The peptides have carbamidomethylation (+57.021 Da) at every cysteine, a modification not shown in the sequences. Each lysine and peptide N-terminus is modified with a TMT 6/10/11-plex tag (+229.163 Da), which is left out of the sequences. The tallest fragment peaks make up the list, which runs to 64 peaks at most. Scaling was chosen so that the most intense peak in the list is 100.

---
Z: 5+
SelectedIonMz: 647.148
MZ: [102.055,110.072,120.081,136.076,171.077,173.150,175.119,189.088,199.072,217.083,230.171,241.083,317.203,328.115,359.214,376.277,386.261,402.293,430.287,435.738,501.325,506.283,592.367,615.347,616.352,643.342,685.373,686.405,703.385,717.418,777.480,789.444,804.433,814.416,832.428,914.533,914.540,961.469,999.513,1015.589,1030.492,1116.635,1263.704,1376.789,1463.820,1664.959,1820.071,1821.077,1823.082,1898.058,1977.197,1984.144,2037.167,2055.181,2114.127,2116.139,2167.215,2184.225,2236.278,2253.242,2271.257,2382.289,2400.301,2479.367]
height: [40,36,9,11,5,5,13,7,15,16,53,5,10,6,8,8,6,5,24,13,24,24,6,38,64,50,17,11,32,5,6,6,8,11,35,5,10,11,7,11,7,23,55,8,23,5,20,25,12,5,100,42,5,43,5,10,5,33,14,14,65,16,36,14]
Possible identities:
1) SIADSEESEAYKSLFTTHSSAKR [99%]
PTMs: only the fixed ones
Chemical formula: C132[13C]12H230N33[15N]3O47
Calculated mass: 3230.7028 Da
Share of listed intensity explained: 69%
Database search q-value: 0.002
Precursor neutral mass: 3230.704 Da
Order taken from the database: S19-K22
What each peak is: 175.119: y1, 777.480: y5, 914.540: y6, 1015.589: y7, 1116.635: y8, 1263.704: y9, 1376.789: y10, 1463.820: y11, 1821.077: y12, 1984.144: y13, 2055.181: y14, 2184.225: y15, 2271.257: y16, 2400.301: y17, 317.203: b1, 430.287: b2, 501.325: b3, 616.352: b4, 703.385: b5, 832.428: b6, 961.469: b7, 2037.167: y14-H2O, 2167.215: y15-NH3, 2253.242: y16-H2O, 2382.289: y17-H2O, 685.373: b5-H2O, 814.416: b6-H2O, 1030.492: b8-H2O, 402.293: a2, 804.433: a6, 189.088: internal SE-CO, 199.072: internal SE-H2O, 217.083: internal SE, 592.367: internal AYK, 102.055: imm E, 110.072: imm H, 120.081: imm F, 136.076: imm Y, 230.171: whole tag

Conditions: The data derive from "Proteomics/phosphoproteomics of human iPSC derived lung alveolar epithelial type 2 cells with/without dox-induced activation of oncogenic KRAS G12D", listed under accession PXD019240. The biological source of the sample is Homo sapiens. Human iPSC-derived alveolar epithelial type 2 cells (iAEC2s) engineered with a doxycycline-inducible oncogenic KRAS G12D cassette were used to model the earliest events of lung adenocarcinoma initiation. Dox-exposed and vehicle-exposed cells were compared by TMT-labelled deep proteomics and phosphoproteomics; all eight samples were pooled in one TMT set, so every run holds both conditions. Sample details: strain: iPSC line with NKX2-1 GFP and SFTPC tdTomato reporters; material: iPSC-derived alveolar epithelial type 2 cells; genotype: doxycycline-inducible KRAS G12D in AAVS1; extract: whole proteome; tmt mix: doxycycline vs vehicle. The sample was digested using trypsin. Instrument: Q Exactive HF-X. Peaks come from MaxQuant's processed lists, in which most multiply charged fragments are given as 1+.